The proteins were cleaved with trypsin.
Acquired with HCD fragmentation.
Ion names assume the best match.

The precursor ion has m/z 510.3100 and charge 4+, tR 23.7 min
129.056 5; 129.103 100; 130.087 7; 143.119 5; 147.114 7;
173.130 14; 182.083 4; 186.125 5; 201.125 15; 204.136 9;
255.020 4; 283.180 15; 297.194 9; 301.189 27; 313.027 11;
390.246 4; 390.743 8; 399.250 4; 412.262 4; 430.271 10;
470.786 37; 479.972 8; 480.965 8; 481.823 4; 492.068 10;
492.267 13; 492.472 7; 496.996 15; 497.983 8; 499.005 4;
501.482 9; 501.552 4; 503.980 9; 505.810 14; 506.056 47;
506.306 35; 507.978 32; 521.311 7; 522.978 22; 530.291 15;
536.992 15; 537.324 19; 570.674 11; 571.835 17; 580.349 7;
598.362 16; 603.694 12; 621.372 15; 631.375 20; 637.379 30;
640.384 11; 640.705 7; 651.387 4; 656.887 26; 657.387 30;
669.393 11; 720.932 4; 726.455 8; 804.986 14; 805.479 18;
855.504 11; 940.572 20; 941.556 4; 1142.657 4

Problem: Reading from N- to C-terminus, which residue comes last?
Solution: K, that is, lysine.

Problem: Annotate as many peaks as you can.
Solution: 147.114 -> y1, 204.136 -> y2, 301.189 -> y3, 530.291 -> y6, 940.572 -> y10, 470.786 -> y10++, 521.311 -> y11++, 1142.657 -> y12, 571.835 -> y12++, 621.372 -> y13++, 656.887 -> y14++, 720.932 -> y15++, 480.965 -> y15+++, 804.986 -> y17++, 536.992 -> y17+++, 855.504 -> y18++, 570.674 -> y18+++, 603.694 -> y19+++, 637.379 -> y20+++, 430.271 -> b4, 598.362 -> b6, 726.455 -> b7, 399.250 -> b8++, 631.375 -> b20+++, 129.103 -> y1-H2O, 130.087 -> y1-NH3, 186.125 -> y2-H2O, 283.180 -> y3-H2O, 640.384 -> y7-H2O, 412.262 -> b4-H2O, 580.349 -> b6-H2O, 390.246 -> b8-H2O++, 390.743 -> b8-NH3++, 505.810 -> precursor-H2O++++, 506.056 -> precursor-NH3++++, 173.130 -> TV-CO internal, 201.125 -> TV internal, 297.194 -> PAK internal, 506.306 -> precursor-NH3++++ 13C, 537.324 -> y17+++ 13C, 657.387 -> y14++ 13C

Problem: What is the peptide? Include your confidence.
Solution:
1. KTVTPAKAVTTPGKKGATPGK | confident

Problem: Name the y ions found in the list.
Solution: y1, y2, y3, y6, y10, y11, y12, y13, y14, y15, y17, y18, y19 and y20.

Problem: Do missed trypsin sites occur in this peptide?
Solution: Missed cleavages: 4; C-terminal to K1, K7, K14 and K15.